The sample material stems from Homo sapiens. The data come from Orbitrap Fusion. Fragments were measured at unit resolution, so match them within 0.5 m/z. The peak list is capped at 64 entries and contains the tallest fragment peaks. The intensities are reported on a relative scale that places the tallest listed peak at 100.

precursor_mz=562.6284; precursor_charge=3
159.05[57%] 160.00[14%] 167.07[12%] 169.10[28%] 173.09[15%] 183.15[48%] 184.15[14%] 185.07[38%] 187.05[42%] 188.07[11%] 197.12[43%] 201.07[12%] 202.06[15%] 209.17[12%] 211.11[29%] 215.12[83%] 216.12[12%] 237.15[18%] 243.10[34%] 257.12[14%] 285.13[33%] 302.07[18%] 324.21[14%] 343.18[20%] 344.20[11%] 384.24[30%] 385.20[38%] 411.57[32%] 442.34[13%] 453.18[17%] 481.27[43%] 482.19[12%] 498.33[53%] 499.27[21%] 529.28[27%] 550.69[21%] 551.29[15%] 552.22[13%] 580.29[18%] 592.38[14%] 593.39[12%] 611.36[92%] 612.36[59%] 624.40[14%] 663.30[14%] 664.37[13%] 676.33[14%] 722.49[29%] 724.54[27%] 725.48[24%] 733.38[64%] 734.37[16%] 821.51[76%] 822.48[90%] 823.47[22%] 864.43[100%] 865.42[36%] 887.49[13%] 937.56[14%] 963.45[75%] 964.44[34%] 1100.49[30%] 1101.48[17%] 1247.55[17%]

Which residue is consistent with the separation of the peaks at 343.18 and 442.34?
A difference of 99.16 is observed; it matches valine (V), residue mass 99.07.

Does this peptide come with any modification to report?
Yes, record a heavy SILAC label on R15.

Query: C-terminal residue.
It is arginine (R).

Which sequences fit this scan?
1. IEPVFHVMGFSVTGR[Label:13C(6)15N(4)] - 99%

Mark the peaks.
y8 at 864.43, b7 at 822.48, a2 at 215.12, y9 at 963.45, y7 at 733.38, y1 at 185.07, y8 13C at 865.42, y9 13C at 964.44, b2 at 243.10, b7++ at 411.57, y10 at 1100.49, y13++ at 722.49, y5 at 529.28, b7 13C at 823.47, y10++ at 550.69, y3 at 343.18, y11 at 1247.55, y10 13C at 1101.48, y7 13C at 734.37, y11++ at 624.40, b12-H2O++ at 663.30, y6 at 676.33, y4 at 442.34, y1-H2O at 167.07

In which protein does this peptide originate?
BOS complex subunit NOMO1 (NOMO1, Q15155), residues 320 to 334 (not unique: other genes encoding it, 2).